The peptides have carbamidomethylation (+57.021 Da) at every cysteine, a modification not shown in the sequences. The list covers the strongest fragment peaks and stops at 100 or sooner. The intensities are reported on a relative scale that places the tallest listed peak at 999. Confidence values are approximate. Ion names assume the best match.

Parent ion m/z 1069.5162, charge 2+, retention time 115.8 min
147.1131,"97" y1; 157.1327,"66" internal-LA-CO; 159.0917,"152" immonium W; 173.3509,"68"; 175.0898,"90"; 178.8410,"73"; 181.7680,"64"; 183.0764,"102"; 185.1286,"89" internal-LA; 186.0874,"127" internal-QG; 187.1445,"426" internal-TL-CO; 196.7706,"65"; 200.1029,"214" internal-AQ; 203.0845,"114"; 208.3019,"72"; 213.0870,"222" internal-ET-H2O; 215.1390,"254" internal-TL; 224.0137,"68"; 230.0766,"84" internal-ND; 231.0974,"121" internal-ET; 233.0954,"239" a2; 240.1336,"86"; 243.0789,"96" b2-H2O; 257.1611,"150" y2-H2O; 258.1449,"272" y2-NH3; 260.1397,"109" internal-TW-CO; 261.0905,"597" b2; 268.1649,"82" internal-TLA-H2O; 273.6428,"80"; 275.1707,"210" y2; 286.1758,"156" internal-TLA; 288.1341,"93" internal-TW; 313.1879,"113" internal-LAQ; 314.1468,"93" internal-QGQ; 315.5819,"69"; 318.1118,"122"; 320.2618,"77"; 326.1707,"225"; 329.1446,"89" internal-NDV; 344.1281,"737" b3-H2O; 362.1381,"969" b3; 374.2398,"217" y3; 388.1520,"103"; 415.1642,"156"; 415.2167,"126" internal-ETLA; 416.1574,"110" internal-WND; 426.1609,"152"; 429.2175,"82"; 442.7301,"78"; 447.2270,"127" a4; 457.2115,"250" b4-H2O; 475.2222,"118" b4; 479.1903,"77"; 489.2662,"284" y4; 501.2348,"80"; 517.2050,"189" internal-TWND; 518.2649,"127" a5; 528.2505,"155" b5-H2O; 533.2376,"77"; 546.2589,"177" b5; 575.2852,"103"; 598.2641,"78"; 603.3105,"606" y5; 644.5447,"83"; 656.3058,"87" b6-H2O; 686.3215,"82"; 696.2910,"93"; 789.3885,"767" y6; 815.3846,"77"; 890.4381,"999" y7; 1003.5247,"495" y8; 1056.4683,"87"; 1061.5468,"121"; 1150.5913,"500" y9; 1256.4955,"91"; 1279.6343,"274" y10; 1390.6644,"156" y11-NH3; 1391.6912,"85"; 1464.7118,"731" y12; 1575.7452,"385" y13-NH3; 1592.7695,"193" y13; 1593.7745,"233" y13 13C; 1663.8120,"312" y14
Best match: METLAQGQEFLTWNDVQK 0.99
Molecular formula: C94H144N24O31S
Monoisotopic mass: 2137.0150 Da
Organism: Dicentrarchus labrax
Neutral mass: 2137.018 Da
Residues the ladder does not order: M1-E2, G7-Q8

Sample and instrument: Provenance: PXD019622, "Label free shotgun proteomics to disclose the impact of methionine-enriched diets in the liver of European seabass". Taxon: Dicentrarchus labrax. The sample: material: liver; time: 85 days of feeding. Digestion was done with trypsin. Data acquired on Q Exactive.